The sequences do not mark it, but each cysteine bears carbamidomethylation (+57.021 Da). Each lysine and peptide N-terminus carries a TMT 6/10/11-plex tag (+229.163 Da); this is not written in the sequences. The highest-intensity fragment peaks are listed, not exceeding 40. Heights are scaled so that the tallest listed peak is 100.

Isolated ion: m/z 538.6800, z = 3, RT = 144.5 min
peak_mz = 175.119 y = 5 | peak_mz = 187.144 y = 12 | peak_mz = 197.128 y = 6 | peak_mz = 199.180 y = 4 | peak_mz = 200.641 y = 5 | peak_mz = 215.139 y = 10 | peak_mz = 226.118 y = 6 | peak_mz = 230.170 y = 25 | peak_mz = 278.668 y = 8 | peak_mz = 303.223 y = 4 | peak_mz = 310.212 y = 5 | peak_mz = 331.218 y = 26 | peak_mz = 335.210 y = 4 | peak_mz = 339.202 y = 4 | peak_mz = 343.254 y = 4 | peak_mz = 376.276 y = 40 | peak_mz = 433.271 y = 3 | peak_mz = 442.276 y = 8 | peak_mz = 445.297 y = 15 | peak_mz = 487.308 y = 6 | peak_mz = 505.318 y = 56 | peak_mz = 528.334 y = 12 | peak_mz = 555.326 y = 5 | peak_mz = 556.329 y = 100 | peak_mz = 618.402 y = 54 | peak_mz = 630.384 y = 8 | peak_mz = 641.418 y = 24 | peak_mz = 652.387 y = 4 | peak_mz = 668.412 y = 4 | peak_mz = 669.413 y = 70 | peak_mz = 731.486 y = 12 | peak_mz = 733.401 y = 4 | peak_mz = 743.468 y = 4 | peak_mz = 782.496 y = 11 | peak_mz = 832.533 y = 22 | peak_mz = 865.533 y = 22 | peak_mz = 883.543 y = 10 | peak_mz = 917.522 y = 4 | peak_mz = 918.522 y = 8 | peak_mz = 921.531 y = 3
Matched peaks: 376.276 -> y1 +K, 505.318 -> y2 +E, 618.402 -> y3 +L, 731.486 -> y4 +I, 832.533 -> y5 +T, 331.218 -> b1 +T, 556.329 -> b3 +PQ, 669.413 -> b4 +I, 782.496 -> b5 +I, 883.543 -> b6 +T, 487.308 -> y2-H2O, 652.387 -> b4-NH3, 865.533 -> b6-H2O, 303.223 -> a1, 528.334 -> a3, 641.418 -> a4, 187.144 -> internal IT-CO, 197.128 -> internal IT-H2O, 215.139 -> internal IT, 226.118 -> internal PQ, 339.202 -> internal PQI, 230.170 -> intact tag
Best hit: TPQIITILEK
Reliability: 0.99
Formula: C69[13C]8H134N14[15N]2O20
Monoisotopic mass: 1613.0169 Da
Mass error: +0.8 ppm
Backbone bonds with an ion: 8 of 9
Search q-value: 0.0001
Neutral mass: 1613.018 Da
Stretches of unproven order: P2-Q3

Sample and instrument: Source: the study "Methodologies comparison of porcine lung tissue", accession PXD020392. The material is from Sus scrofa domesticus. Experimental condition: material: lung tissue; tmt mix: control and hydrogen sulfide inhalation lung samples; fraction: fraction 4. Cleavage enzyme: trypsin. Fragment spectra were generated by HCD and measured on Orbitrap Fusion Lumos.